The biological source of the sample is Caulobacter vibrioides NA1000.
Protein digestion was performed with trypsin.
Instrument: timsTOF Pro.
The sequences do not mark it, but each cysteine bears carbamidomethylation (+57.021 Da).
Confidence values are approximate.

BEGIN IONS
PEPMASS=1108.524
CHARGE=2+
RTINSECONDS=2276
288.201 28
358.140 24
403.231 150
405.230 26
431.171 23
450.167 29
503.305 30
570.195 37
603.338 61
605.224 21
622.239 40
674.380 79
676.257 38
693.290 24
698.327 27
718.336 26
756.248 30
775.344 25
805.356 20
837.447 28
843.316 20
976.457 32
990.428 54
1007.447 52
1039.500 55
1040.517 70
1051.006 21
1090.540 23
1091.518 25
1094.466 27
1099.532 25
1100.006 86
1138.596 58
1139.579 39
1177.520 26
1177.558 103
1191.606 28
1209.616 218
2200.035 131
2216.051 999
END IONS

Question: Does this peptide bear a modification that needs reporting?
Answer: Modifications to report: none.

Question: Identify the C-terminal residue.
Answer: The residue is arginine (R).

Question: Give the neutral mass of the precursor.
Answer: Evaluating 2 × (m/z − 1.00728) gives 2215.033 Da.

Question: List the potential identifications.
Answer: {"TYNNEANTVAVSDYATVDLR": "99%"}

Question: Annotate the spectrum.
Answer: y2 288.201, y3 403.231, y5 603.338, b5-NH3 605.224, b5 622.239, y6 674.380, b6-NH3 676.257, b6 693.290, y7 837.447, y18++ 976.457, b9-NH3 990.428, b9 1007.447, y9 1039.500, precursor-H2O++ 1099.532, precursor-NH3++ 1100.006, y10 1138.596, b11 1177.558, y11-H2O 1191.606, y11 1209.616, precursor 2216.051

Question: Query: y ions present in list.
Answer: y2, y3, y5, y6, y7, y9, y10, y11 and y18.